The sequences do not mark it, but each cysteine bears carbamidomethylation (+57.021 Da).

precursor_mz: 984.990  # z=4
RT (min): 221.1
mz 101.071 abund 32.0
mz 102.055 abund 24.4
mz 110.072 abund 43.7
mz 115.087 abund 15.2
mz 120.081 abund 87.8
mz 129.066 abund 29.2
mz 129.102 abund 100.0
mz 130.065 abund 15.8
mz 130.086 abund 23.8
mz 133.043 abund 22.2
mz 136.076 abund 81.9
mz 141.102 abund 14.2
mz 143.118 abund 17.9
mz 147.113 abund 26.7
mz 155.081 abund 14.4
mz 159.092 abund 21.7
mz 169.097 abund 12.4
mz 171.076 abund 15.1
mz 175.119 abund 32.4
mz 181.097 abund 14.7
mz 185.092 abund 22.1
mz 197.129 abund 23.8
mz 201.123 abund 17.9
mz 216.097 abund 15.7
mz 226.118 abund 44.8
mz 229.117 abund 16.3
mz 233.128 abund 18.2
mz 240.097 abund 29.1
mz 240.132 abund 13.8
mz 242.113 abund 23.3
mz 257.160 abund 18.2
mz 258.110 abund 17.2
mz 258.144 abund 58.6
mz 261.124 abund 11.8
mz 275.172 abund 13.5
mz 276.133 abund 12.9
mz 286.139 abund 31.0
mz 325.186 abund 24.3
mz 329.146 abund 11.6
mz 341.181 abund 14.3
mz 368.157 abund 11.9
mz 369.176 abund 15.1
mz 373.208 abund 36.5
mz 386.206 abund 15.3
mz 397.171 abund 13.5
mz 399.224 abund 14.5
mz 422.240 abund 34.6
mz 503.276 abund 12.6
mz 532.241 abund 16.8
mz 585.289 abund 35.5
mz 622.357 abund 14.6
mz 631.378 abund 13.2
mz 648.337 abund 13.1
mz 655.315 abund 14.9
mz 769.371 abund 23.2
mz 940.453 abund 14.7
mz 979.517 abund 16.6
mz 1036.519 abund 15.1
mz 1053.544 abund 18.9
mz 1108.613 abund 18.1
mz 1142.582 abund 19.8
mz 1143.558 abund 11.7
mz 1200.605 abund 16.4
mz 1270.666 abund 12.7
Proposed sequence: QSGLYFIKPLKAN(+0.98)QQFLVYCEIDGSGNGWTVFQK [very weak, 25%] / QSGLYFIKPLKANQQFLVYCEIDGSGNGWTVFQK as its M+1 isotope [very weak, 20%] / QSGLYFIKPLKANQQ(+0.98)FLVYCEIDGSGNGWTVFQK [very weak, 20%] / QSGLYFIKPLKANQ(+0.98)QFLVYCEIDGSGNGWTVFQK [very weak, 20%]
Taxon: Homo sapiens | Neutral mass: 3935.931 Da
Ions assigned, taking the likeliest candidate: 101.07 (a(1)), 102.06 (imm E), 120.08 (imm F), 129.10 (y(1)-H2O), 130.09 (y(1)-NH3), 133.04 (imm C(cam)), 136.08 (imm Y), 147.11 (y(1)), 159.09 (imm W), 216.10 (b(2)), 257.16 (y(2)-H2O), 258.14 (y(2)-NH3), 275.17 (y(2)), 286.14 (int(IDG)), 369.18 (b(4)-NH3), 386.21 (b(4)), 422.24 (y(3)), 532.24 (b(5)-NH3), 622.36 (y(5)), 769.37 (y(14)++), 979.52 (y(8)), 1036.52 (y(9)), 1200.61 (b(20)++)

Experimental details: The sample was sourced from Homo sapiens. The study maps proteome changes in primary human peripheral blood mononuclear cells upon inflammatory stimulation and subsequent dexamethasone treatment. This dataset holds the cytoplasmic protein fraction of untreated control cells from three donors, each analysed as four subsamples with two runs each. PBMCs cultured untreated; cytoplasmic protein fraction isolated, digested and analysed by LC-MS/MS on a Q Exactive high-resolution mass spectrometer. Conditions of this sample: material: peripheral blood mononuclear cells; treatment: untreated control; extract: cytoplasmic proteins; method: LC-MS/MS, Q Exactive. Proteins were proteolysed with trypsin. Fragmentation: HCD.